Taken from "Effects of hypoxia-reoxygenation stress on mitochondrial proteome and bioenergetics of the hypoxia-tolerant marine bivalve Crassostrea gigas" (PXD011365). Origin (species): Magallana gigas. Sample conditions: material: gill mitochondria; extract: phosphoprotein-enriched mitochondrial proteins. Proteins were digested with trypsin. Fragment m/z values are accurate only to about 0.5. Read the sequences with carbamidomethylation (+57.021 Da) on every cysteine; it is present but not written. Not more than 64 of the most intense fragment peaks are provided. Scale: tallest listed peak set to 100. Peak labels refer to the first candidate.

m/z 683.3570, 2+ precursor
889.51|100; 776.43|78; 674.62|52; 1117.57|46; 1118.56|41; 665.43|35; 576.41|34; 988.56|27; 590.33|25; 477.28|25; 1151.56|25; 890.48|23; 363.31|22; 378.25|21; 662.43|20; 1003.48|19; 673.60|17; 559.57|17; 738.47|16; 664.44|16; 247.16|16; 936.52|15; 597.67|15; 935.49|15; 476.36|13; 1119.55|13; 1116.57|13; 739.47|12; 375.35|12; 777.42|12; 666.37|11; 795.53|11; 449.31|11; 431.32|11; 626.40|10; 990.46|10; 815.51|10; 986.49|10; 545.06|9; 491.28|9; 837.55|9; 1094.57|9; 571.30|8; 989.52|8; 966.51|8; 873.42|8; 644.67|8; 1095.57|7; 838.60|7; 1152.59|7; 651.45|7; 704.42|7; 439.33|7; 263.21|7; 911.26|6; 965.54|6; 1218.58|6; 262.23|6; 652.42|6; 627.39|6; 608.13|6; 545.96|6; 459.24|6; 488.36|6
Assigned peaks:
ion	m/z
y2 +DK	262.23
y3 +T	363.31
y4 +L	476.36
y5 +W	662.43
y6 +N	776.43
y7 +I	889.51
y8 +V	988.56
y9 +Y	1151.56
y9++	576.41
b3 +VDY	378.25
b4 +V	477.28
b5 +I	590.33
b6 +N	704.42
b7 +W	890.48
b8 +L	1003.48
b7-NH3	873.42
b8-NH3	986.49
a4	449.31
p-H2O++	674.62
y6 isotope	777.42
y8 isotope	989.52
y9 isotope	1152.59
Top candidate: VDYVINWLTDK
Probability: 99%
Modified residues: none | Molecular formula: C64H96N14O19 | Monoisotopic mass: 1364.6976 Da | Mass error: +1.3 ppm | Share of listed intensity explained: 52% | Cleavages seen: 8 of 10 | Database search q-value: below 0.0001 | Precursor neutral mass: 1364.699 Da | Order not fixed by the main ion series: V1-D2, D10-K11